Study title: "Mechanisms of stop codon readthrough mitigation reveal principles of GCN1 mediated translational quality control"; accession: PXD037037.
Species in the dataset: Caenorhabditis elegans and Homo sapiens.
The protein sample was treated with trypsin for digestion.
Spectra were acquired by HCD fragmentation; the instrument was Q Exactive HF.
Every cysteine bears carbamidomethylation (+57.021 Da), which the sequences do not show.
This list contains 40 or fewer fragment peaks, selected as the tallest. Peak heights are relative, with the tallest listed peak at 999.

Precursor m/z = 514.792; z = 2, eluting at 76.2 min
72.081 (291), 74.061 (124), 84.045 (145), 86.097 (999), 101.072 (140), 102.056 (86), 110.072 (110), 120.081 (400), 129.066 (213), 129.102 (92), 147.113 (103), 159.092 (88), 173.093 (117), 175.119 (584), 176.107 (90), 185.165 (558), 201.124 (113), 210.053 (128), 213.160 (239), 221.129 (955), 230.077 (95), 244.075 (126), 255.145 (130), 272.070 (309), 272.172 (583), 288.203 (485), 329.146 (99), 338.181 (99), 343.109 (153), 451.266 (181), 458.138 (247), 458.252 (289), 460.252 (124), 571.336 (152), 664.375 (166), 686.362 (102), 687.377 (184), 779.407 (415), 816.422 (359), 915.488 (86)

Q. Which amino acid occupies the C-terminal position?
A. R = arginine.

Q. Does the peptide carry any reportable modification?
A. No modifications to list.

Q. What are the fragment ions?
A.
175.119: y1
288.203: y2
460.252: y4
687.377: y6
816.422: y7
915.488: y8
458.252: y8²⁺
213.160: b2
185.165: a2
72.081: immonium V
84.045: immonium E-H2O
86.097: immonium L/I
102.056: immonium E

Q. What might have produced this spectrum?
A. IVENIGDLR - near certain, 99%

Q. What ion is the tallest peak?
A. The peak at m/z 86.097 belongs to immonium L/I, i.e. the immonium ion of leucine or isoleucine.

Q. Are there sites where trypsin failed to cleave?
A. It has none.